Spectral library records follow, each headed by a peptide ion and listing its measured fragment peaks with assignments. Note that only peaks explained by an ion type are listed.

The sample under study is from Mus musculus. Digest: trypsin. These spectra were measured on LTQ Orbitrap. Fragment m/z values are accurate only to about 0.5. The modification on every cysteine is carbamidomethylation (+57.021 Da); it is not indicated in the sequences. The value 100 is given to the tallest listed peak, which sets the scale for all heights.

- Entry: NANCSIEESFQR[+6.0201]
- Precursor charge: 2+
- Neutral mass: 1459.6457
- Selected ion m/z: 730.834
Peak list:
309.29[8] y2;456.13[31] y3;460.06[19] b4;543.21[54] y4;544.31[8] y4 13C;
638.22[52] y10²⁺;642.25[16] b6-H2O;660.32[21] b6;672.29[47] y5;673.39[16] y5 13C;
721.55[31] precursor-H2O²⁺;783.29[17] y6-H2O;801.21[100] y6;802.32[11] y6 13C;914.28[21] y7;
918.10[8] b8;988.21[8] b9-NH3;1001.36[43] y8;1002.38[9] y8 13C;1161.28[41] y9;
1162.47[9] y9 13C;1275.39[13] y10;1280.27[11] b11
ID confidence: 99%

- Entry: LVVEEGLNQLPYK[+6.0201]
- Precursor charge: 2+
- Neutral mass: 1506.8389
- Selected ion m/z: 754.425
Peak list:
413.37[64] y3;526.38[24] y4;648.38[23] y11²⁺;654.29[23] y5;740.49[19] b7;
768.57[17] y6;864.43[12] y7-NH3;938.54[22] y8;982.43[21] b9;1067.57[14] y9;
1077.63[13] b10-H2O;1078.53[21] b10-NH3;1095.43[100] b10;1096.24[8] b10 13C;1175.55[8] b11-NH3;
1196.49[10] y10;1295.70[8] y11
ID confidence: 99%

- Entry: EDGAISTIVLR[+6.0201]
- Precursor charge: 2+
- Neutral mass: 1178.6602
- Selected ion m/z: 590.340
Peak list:
294.13[8] y2;355.05[16] b4-H2O;373.11[5] b4;393.28[26] y3;440.07[15] y8²⁺;
468.04[34] y9²⁺ or b5-H2O;486.10[12] b5;506.37[12] y4;555.22[9] b6-H2O;581.37[22] precursor-H2O²⁺;
607.39[19] y5;694.31[100] y6;807.46[34] y7;935.48[9] y9
ID confidence: 99%

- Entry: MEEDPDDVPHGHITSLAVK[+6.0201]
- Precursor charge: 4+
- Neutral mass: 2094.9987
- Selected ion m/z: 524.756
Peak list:
233.11[10] a2;261.09[25] b2;357.17[14] y10³⁺;389.47[33] y11³⁺;422.39[40] y12³⁺;
460.92[17] y13³⁺;505.15[15] b4;531.64[83] y15³⁺;535.17[10] y10²⁺;569.83[38] y16³⁺;
583.57[100] y11²⁺ or b10²⁺;612.70[16] y17³⁺;633.15[34] y12²⁺;680.45[10] b12²⁺;690.64[17] y13²⁺;
748.22[8] y14²⁺;796.42[25] y15²⁺;832.40[24] b7;833.29[9] b7 13C
ID confidence: 99%